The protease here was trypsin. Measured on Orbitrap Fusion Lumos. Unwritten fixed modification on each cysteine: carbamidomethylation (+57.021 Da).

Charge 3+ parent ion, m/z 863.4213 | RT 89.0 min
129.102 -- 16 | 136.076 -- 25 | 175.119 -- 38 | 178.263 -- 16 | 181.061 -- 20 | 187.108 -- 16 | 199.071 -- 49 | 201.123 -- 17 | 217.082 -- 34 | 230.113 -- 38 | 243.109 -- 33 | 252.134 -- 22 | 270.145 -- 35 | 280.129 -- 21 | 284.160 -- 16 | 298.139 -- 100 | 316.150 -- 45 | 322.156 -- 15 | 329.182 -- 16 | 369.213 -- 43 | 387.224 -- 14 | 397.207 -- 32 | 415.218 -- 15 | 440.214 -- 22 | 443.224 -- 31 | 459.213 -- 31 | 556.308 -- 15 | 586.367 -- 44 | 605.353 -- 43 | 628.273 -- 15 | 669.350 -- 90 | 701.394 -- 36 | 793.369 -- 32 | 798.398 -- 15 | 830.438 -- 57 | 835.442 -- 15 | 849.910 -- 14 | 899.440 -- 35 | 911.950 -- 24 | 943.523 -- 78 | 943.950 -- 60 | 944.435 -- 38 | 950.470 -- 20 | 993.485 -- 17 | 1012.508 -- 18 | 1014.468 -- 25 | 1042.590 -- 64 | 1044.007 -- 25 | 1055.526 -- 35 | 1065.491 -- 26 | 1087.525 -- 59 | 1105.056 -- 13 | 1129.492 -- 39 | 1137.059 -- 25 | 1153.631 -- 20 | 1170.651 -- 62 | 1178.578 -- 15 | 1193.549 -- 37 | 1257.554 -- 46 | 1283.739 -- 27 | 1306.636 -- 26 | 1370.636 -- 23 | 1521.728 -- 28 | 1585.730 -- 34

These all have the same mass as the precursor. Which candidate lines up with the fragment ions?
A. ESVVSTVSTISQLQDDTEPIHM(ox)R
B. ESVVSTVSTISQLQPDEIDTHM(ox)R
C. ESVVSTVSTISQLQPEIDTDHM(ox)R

(A)

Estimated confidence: 99%
Marked peaks: 175.12 [y1] | 322.16 [y2] | 459.21 [y3] | 230.11 [y3 2+] | 669.35 [y5] | 798.40 [y6] | 899.44 [y7] | 1014.47 [y8] | 1129.49 [y9] | 1257.55 [y10] | 1370.64 [y11] | 1585.73 [y13] | 793.37 [y13 2+] | 849.91 [y14 2+] | 943.95 [y16 2+] | 993.49 [y17 2+] | 1044.01 [y18 2+] | 1087.53 [y19 2+] | 1137.06 [y20 2+] | 217.08 [b2] | 316.15 [b3] | 415.22 [b4] | 605.35 [y5-CH4SO] | 835.44 [y7-CH4SO] | 950.47 [y8-CH4SO] | 1065.49 [y9-CH4SO] | 1193.55 [y10-CH4SO] | 1306.64 [y11-CH4SO] | 1521.73 [y13-CH4SO] | 911.95 [y16-CH4SO 2+] | 1055.53 [y19-CH4SO 2+] | 1105.06 [y20-CH4SO 2+] | 199.07 [b2-H2O] | 298.14 [b3-H2O] | 397.21 [b4-H2O] | 387.22 [a4] | 187.11 [int(SV)] | 201.12 [int(TV)] | 329.18 [int(ISQ)]